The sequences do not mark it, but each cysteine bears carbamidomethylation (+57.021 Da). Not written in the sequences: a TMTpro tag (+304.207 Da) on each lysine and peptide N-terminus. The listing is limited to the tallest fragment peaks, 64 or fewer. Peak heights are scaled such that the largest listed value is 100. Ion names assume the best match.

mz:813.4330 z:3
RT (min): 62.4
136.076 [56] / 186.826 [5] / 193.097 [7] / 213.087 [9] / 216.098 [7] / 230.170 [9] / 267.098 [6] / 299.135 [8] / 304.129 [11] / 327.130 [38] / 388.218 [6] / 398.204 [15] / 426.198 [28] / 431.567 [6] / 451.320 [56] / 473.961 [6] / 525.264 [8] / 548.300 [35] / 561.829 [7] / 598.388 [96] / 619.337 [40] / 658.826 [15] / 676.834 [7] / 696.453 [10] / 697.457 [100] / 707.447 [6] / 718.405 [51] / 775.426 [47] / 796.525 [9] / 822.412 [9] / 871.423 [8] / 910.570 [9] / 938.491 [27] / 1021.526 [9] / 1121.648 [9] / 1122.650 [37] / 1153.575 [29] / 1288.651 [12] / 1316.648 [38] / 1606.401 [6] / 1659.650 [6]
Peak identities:
  136.076 imm. Y
  213.087 int PD
  216.098 int TN
  327.130 int PDN
  426.198 int PDNV
  451.320 y1
  525.264 int PDNVV
  548.300 b3
  561.829 y7^2+
  598.388 y2
  619.337 b4
  697.457 y3
  718.405 b5
  775.426 b6
  796.525 y4
  910.570 y5
  938.491 b7
  1021.526 b8-H2O
  1122.650 y7
  1153.575 b9
  1288.651 a10
  1316.648 b10
Shortlist:
  GAN[Deamidated]AVGYTNYPDNVVFK	95%
Modifications: deamidation on N3 | Calculated monoisotopic mass: 2437.2775 Da | Share of listed intensity explained: 83% | Bond coverage: 12 of 16 | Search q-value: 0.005 | Measured neutral mass: 2437.277 Da | Residues whose order the peaks leave open: G1-N3, T8-N9, P11-D12

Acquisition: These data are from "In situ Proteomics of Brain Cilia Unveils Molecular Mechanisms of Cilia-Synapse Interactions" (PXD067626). Sample species: Mus musculus. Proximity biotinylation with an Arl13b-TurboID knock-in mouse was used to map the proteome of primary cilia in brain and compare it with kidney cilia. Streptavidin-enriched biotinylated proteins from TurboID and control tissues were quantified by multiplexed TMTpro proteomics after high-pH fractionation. Conditions of this sample: extract: streptavidin-enriched biotinylated proteins. The protease here was trypsin. Fragmentation used: HCD.